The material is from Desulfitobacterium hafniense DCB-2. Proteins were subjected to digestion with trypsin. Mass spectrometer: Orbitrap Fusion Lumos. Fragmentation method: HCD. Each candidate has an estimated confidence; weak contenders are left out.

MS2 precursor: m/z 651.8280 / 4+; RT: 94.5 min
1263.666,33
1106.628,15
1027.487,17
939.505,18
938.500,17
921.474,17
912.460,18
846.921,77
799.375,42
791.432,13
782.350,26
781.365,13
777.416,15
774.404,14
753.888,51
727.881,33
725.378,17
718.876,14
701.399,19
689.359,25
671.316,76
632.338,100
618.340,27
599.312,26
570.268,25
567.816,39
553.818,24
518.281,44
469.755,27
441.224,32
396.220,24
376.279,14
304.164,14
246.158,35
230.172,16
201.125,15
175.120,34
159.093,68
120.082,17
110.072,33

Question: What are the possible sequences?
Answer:
  [+229.1629]-ERFEFPVEWGADLQTEHER | almost certain

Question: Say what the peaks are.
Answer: 632.338 [b8++]; 846.921 [b12++]; 671.316 [y5+]; 159.093 [immonium W]; 753.888 [b10++]; 518.281 [b6++]; 799.375 [y6+]; 567.816 [b7++]; 175.120 [y1+]; 110.072 [immonium H]; 1263.666 [b8+]; 441.224 [y3+]; 469.755 [b5++]; 782.350 [y6-NH3+]; 570.268 [y4+]; 396.220 [b4++]; 912.460 [y7+]; 939.505 [b5+ isotope]; 725.378 [b9++]; 120.082 [immonium F]; 921.474 [b5-NH3+]; 938.500 [b5+]; 1027.487 [y8+]; 230.172 [cleaved tag]; 304.164 [y2+]; 774.404 [b4-NH3+]; 791.432 [b4+]; 781.365 [y6-H2O+]